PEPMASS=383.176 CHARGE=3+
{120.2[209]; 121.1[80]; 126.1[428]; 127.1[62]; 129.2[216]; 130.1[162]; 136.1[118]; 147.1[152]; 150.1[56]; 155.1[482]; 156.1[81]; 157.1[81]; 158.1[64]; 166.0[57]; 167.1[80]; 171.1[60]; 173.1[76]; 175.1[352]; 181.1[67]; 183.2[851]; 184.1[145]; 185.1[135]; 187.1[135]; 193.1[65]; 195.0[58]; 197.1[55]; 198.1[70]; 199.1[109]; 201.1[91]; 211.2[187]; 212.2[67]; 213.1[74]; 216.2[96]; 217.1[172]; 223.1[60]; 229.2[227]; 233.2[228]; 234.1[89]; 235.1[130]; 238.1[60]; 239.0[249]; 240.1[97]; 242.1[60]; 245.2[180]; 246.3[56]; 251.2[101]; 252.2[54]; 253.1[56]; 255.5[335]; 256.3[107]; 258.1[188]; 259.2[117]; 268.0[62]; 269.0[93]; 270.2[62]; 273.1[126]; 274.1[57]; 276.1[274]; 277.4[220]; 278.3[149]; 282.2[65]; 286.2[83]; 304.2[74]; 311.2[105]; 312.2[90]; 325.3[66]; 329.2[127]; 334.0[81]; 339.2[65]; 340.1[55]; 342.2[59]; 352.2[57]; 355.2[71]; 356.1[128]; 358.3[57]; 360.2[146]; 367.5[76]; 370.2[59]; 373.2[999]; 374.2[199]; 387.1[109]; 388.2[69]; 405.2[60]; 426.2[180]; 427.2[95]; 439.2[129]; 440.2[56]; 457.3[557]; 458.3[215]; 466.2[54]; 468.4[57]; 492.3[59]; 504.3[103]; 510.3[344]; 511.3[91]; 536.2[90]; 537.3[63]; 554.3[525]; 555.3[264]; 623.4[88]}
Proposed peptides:
  S(ph)LDEIHPTR | 0.99
PTMs: phosphorylation on S1
Calculated monoisotopic mass: 1146.5071 Da
Share of listed intensity explained: 25%
Protein match: Regulating synaptic membrane exocytosis protein 1 (Rims1, Q99NE5)
Precursor neutral mass: 1146.506 Da
Peaks accounted for:
175.1 → y_1 +R
276.1 → y_2 +T
373.2 → y_3 +P
510.3 → y_4 +H
255.5 → y_4++
623.4 → y_5 +I
183.2 → b_2-H3PO4
339.2 → b_6-H3PO4++
374.2 → y_3 isotope
511.3 → y_4 isotope

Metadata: The sample was obtained from Mus musculus. Recorded on Orbitrap Fusion Lumos. MS2 resolution: low (0.5 m/z tolerance).